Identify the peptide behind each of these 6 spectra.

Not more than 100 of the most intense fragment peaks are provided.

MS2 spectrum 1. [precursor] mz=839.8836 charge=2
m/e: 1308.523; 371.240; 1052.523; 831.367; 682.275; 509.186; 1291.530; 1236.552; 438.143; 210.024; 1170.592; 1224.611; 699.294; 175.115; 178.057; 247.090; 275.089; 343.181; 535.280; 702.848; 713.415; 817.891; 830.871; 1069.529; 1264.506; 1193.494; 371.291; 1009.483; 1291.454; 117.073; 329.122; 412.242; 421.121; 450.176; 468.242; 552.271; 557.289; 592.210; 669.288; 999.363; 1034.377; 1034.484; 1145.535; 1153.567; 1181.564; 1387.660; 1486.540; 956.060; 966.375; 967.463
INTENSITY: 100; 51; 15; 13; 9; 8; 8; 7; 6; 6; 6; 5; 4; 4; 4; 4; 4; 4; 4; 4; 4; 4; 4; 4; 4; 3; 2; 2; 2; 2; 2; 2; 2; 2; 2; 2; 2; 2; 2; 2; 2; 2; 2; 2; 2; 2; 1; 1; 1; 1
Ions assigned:
mz,ion
247.090,a2
371.240,y3
421.121,b3-NH3
438.143,b3
509.186,b4
535.280,y10++
592.210,b5-H2O
702.848,y13++
713.415,y6
830.871,p-H2O++
831.367,p-NH3++
966.375,b9
1052.523,y10-NH3
1069.529,y10
1153.567,y11-NH3
1170.592,y11
1193.494,b11
1224.611,y12-NH3
1308.523,b12
1387.660,y13-NH3
Call: NC[Carbamidomethyl]YATPSGDRADPVR
Probability: 99%
Bond coverage: 7 of 14

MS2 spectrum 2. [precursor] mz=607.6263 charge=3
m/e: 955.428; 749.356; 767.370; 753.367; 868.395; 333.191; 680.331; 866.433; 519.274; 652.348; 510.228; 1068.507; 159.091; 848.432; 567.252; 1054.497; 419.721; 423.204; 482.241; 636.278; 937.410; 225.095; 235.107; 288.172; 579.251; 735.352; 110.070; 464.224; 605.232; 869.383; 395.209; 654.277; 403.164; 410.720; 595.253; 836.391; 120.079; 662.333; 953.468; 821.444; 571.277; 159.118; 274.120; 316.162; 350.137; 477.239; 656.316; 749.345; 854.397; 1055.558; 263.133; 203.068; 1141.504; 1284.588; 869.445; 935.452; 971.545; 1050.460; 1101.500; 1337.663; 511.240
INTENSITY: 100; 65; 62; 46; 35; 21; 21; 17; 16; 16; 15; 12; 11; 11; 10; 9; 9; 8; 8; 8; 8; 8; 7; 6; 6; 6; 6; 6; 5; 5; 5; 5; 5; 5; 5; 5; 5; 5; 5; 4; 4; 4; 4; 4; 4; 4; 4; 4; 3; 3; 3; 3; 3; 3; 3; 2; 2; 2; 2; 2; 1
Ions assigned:
mz,ion
110.070,immonium H
120.079,immonium F
159.091,immonium W
203.068,int(SD)
235.107,int(FS)
274.120,int(SW)
316.162,y2-NH3
333.191,y2
423.204,b4
477.239,b10++
510.228,b5
519.274,y3
567.252,b6
571.277,y9++
656.316,y11++
662.333,b7-H2O
680.331,b7
735.352,y5-H2O
749.356,b8-H2O
753.367,y5
767.370,b8
848.432,b9-H2O
866.433,b9
868.395,y6
935.452,b10-H2O
937.410,y7-H2O
953.468,b10
955.428,y7
1054.497,y8
1068.507,b11
1284.588,b13-H2O
Call: GIDHSGLSVSDFSWWK
Probability: 99%
Bond coverage: 10 of 15

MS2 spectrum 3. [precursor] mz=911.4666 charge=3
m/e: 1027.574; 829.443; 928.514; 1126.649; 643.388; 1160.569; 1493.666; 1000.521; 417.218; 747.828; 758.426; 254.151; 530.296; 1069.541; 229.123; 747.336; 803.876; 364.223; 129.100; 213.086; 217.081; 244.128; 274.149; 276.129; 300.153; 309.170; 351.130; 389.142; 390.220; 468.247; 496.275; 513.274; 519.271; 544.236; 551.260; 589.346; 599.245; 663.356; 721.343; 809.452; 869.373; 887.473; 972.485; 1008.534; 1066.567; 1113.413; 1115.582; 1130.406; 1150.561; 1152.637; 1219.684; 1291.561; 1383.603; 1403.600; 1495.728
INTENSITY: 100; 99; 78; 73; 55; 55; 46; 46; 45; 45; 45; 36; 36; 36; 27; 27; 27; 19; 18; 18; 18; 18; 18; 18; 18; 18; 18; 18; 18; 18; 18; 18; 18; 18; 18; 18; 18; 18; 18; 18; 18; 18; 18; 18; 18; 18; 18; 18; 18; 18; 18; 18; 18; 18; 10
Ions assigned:
mz,ion
300.153,int(ADI)
417.218,y4
513.274,y5-NH3
530.296,y5
589.346,b5
643.388,y6
747.336,b12++
758.426,y7
803.876,b13++
829.443,y8
928.514,y9
1000.521,b8
1027.574,y10
1126.649,y11
1160.569,b9
1493.666,b12
Call: ILHPQTFYC[Carbamidomethyl]MSDIVVVADIIGQGR
Probability: 99%
Bond coverage: 12 of 23

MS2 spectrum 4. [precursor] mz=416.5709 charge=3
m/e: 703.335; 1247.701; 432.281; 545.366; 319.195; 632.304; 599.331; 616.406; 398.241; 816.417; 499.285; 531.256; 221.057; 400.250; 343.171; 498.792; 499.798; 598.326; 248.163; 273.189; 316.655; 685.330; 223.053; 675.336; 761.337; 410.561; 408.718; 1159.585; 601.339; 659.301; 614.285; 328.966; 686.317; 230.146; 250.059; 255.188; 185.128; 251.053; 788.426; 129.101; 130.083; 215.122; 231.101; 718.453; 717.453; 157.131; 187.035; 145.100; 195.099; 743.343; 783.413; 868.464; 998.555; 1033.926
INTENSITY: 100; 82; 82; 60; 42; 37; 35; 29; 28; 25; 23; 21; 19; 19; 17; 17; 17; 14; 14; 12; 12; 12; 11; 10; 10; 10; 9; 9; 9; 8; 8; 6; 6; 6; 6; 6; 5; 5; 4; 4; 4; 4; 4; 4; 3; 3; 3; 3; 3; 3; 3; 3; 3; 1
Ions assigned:
mz,ion
185.128,int(AI)
230.146,y2-H2O
231.101,int(TE)
248.163,y2
273.189,y5++
316.655,b6++
319.195,y3
343.171,b7-H2O++
408.718,b8++
410.561,p-H2O+++
432.281,y4
531.256,b5
545.366,y5
614.285,b6-H2O
616.406,y6
632.304,b6
685.330,b7-H2O
686.317,b7-NH3
703.335,b7
717.453,y7
788.426,a8
816.417,b8
1247.701,p
Call: SGRTETAILATK
Probability: 99%
Bond coverage: 6 of 11

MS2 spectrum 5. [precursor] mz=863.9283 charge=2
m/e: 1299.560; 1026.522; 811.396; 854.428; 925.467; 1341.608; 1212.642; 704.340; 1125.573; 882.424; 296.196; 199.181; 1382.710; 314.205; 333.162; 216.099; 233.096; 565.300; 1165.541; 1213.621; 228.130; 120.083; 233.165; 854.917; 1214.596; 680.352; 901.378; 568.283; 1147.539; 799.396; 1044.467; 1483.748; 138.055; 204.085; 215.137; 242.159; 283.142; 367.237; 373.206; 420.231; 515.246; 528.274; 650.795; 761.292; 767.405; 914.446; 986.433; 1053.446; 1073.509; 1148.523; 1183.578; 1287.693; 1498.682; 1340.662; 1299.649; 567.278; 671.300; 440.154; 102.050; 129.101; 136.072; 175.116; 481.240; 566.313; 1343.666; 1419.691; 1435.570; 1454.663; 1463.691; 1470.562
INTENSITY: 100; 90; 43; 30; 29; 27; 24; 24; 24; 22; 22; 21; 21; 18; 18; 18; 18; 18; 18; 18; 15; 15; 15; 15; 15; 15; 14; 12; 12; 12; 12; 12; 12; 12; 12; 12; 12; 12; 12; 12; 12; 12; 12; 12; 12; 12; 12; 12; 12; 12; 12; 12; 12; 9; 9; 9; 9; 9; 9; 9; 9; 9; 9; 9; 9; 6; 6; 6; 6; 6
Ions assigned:
mz,ion
120.083,immonium F
175.116,y1
216.099,a2
515.246,b5
567.278,y5
680.352,y6
767.405,y7
854.428,y8
854.917,p-H2O++
925.467,y9
1026.522,y10
1125.573,y11
1212.642,y12
1382.710,y14
1483.748,y15
Call: NETGLSVTASSLFTSGR
Probability: 90%
Bond coverage: 11 of 16

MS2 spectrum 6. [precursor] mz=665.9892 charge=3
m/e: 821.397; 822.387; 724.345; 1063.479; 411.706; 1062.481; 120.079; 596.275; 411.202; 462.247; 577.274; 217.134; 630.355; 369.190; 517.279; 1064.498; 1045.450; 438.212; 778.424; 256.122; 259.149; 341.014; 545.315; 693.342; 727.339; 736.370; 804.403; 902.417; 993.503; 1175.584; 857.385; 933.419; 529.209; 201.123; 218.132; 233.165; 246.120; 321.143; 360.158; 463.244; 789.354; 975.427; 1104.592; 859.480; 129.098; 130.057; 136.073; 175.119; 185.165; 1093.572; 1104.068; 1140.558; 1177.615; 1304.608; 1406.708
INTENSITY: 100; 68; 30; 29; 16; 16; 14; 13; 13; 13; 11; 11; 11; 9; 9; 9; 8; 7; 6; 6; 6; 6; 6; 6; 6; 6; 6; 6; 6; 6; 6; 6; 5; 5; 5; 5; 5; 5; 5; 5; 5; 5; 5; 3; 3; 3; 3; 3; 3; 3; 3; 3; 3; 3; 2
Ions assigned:
mz,ion
120.079,immonium F
175.119,y1
360.158,int(PFD)
369.190,b3-H2O
411.202,y6++
462.247,y3
577.274,y4
724.345,y5
821.397,y6
1062.481,b10
1304.608,y11-H2O
Call: WSILSSSGDEIPFDWTR
Probability: 90%
Bond coverage: 6 of 16

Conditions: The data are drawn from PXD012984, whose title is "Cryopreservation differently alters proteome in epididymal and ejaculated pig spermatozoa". This sample is of Sus scrofa domesticus origin. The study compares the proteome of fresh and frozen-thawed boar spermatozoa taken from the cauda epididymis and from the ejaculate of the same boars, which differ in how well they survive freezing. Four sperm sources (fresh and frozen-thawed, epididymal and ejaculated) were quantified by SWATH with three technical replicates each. Conditions of this sample: material: spermatozoa. Digested with trypsin. The measurements were made on TripleTOF 5600.